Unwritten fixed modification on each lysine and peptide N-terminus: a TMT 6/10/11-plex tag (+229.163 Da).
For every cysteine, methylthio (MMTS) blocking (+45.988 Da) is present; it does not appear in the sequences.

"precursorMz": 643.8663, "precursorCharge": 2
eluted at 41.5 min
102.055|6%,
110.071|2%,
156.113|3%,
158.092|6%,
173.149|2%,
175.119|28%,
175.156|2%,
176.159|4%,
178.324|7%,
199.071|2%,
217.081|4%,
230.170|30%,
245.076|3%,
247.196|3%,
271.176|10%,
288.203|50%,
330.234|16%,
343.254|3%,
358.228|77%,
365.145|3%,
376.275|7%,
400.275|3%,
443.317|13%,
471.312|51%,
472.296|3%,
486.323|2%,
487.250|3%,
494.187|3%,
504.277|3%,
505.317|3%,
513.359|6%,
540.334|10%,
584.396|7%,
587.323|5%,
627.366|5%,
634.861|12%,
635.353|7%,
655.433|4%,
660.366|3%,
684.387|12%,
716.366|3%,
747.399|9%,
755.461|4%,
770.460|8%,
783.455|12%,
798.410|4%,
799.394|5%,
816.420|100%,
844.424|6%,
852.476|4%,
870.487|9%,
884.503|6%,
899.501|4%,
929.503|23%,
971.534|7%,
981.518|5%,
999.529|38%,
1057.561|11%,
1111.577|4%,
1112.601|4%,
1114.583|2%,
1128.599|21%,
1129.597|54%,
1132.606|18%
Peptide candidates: {"QLS[Dehydrated]SGVSEIR": "fairly high, 90%"}
Elemental formula: C52[13C]4H96N15[15N]O18
Calculated mass: 1285.7193 Da
Mass error: -1.0 ppm
Bonds covered: 9 of 9
From protein: Heat shock protein beta-1 (Hspb1, P14602)
Residues: 84-93
Organism: Mus musculus
Residues the ladder does not order: none
Peak identities:
175.119 y1
288.203 y2
504.277 y4
660.366 y6
747.399 y7
816.420 y8
929.503 y9
358.228 b1
471.312 b2
540.334 b3
627.366 b4
684.387 b5
783.455 b6
870.487 b7
999.529 b8
158.092 y1-17
271.176 y2-17
487.250 y4-17
798.410 y8-18
799.394 y8-17
852.476 b7-18
981.518 b8-18
330.234 a1
443.317 a2
755.461 a6
971.534 a8
634.861 precursor-18^2
635.353 precursor-17^2
199.071 int(SE-18)
217.081 int(SE)
102.055 immonium E
230.170 intact tag

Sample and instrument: Material from Mus musculus was analysed. Sample conditions: strain: C57BL/6J; material: quadriceps muscle; extract: TiO2 phosphopeptide enrichment (acetyl-lysine flow-through); sex: female; mixed groups: young, aged, aged + Corylin, pooled reference. Peptides were produced with trypsin as the protease. The experiment used Orbitrap Fusion Lumos as its mass spectrometer.